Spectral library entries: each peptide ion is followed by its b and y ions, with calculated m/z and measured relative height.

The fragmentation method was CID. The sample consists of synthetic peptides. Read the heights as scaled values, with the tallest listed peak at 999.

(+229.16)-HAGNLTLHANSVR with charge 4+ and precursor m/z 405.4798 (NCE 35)
175.119 140 y1
184.118 180 b1++
219.637 190 b2++
228.458 30 y6+++
248.147 509 b3++
266.152 10 y7+++
274.187 90 y2
305.169 939 b4++
337.530 50 y9+++
342.183 609 y6++
358.540 949 b8+++
361.219 180 y3
361.711 410 b5++
367.229 959 b1
375.544 70 y10+++
382.219 340 b9+++
394.551 739 y11+++
412.235 230 b6++
418.230 40 y12+++
420.233 60 b10+++
438.266 320 b2
449.249 849 y8++
468.777 150 b7++
475.262 490 y4
482.267 30 b12+++
495.288 150 b3
505.791 549 y9++
537.306 150 b8++
546.299 999 y5
562.812 659 y10++
591.323 470 y11++
609.331 150 b4
626.841 60 y12++
673.362 20 b11++
683.358 120 y6
722.415 20 b5
796.442 50 y7
823.462 10 b6
897.490 30 y8
936.546 40 b7

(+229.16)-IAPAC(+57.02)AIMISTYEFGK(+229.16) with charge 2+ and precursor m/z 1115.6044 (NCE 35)
343.254 190 b1
376.276 50 y1
414.291 380 b2
433.297 160 y2
511.344 10 b3
580.366 310 y3
582.381 80 b4
709.408 230 y4
742.412 160 b5
813.449 320 b6
872.472 240 y5
908.962 30 y14++
926.533 430 b7
944.481 60 y15++
973.519 240 y6
1057.574 440 b8
1060.551 999 y7
1170.658 460 b9
1173.635 430 y8
1257.690 100 b10
1304.676 609 y9
1358.737 30 b11
1417.760 250 y10
1488.797 150 y11
1521.801 40 b12
1648.828 90 y12
1650.843 130 b13
1719.865 40 y13
1797.912 60 b14
1816.917 699 y14
1854.933 30 b15
1887.955 300 y15

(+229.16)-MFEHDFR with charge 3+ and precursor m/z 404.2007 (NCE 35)
175.119 50 y1
287.640 529 y4++
322.187 959 y2
352.162 10 y5++
361.211 110 b1
387.694 410 b4++
425.696 20 y6++
437.214 460 y3
445.207 999 b5++
508.279 270 b2
518.742 50 b6++
574.273 210 y4
637.322 559 b3
703.316 10 y5

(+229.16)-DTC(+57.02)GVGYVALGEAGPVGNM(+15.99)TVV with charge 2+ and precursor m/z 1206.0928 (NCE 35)
345.197 10 b1
446.245 20 b2
579.281 10 y5
606.275 30 b3
636.302 60 y6
663.297 40 b4
735.371 20 y7
762.365 280 b5
819.387 40 b6
832.423 150 y8
889.445 460 y9
960.482 230 y10
982.450 210 b7
1081.519 699 b8
1089.525 170 y11
1146.546 699 y12
1152.556 380 b9
1259.630 190 y13
1265.640 999 b10
1322.661 120 b11
1330.667 400 y14
1429.736 120 y15
1451.704 360 b12
1522.741 549 b13
1579.762 210 b14
1592.799 20 y16
1649.820 110 y17
1775.884 340 b16
1805.910 20 y19
1832.905 30 b17
1946.948 30 b18

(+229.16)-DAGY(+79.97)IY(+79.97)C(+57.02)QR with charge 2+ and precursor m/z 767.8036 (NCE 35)
303.178 90 y2
345.197 829 b1
410.165 10 y5++
416.234 300 b2
463.208 180 y3
473.256 240 b3
531.679 20 y6++
595.709 40 y8++
706.238 350 y4
716.285 440 b4
819.322 210 y5
829.369 340 b5
1062.352 140 y6
1072.399 300 b6
1119.373 380 y7
1190.410 999 y8
1232.430 90 b7
1360.488 220 b8

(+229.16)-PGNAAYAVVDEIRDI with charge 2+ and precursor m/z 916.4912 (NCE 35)
384.244 30 b2
403.230 80 y3
430.230 60 y7++
498.287 120 b3
515.282 20 y9++
516.314 270 y4
569.324 130 b4
640.362 170 b5
645.357 470 y5
760.384 80 y6
793.430 340 b13++
803.425 330 b6
850.944 789 b14++
859.452 999 y7
874.462 250 b7
958.520 70 y8
973.530 250 b8
1029.557 130 y9
1072.599 160 b9
1187.626 699 b10
1192.621 110 y10
1263.658 120 y11
1316.668 280 b11
1334.695 70 y12
1429.752 30 b12
1448.738 40 y13
1505.759 30 y14

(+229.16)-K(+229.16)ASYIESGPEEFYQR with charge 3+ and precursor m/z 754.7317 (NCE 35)
294.218 30 b1++
303.178 20 y2
329.736 30 b2++
373.252 230 b3++
454.784 509 b4++
466.241 60 y3
484.727 110 y7++
511.326 500 b5++
513.238 10 y8++
556.754 10 y9++
575.847 999 b6++
587.428 40 b1
613.309 240 y4
619.363 370 b7++
647.874 470 b8++
658.465 40 b2
677.817 20 y11++
696.400 50 b9++
742.352 200 y5
760.922 130 b10++
825.443 300 b11++
871.394 40 y6
898.977 220 b12++
908.561 70 b4
968.447 300 y7
980.509 90 b13++
1021.645 60 b5
1025.469 300 y8
1044.538 90 b14++
1112.501 380 y9
1150.687 70 b6
1237.719 50 b7
1241.543 200 y10
1294.741 70 b8
1354.627 90 y11
1517.691 30 y12
1604.723 20 y13
1675.760 10 y14

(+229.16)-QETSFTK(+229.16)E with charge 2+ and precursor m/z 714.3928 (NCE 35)
358.229 310 b1
487.271 509 b2
505.318 200 y2
588.319 210 b3
606.366 260 y3
640.866 999 b7++
675.351 170 b4
753.434 180 y4
822.419 140 b5
840.466 270 y5
923.467 170 b6
941.514 629 y6
1070.557 390 y7

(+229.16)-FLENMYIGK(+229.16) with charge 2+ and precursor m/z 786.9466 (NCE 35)
376.276 250 y1
377.239 639 b1
433.297 969 y2
490.323 440 b2
546.381 619 y3
619.365 849 b3
709.445 889 y4
733.408 739 b4
840.485 430 y5
864.449 739 b5
954.528 999 y6
1027.512 929 b6
1083.571 649 y7
1140.596 649 b7
1196.655 709 y8
1197.618 490 b8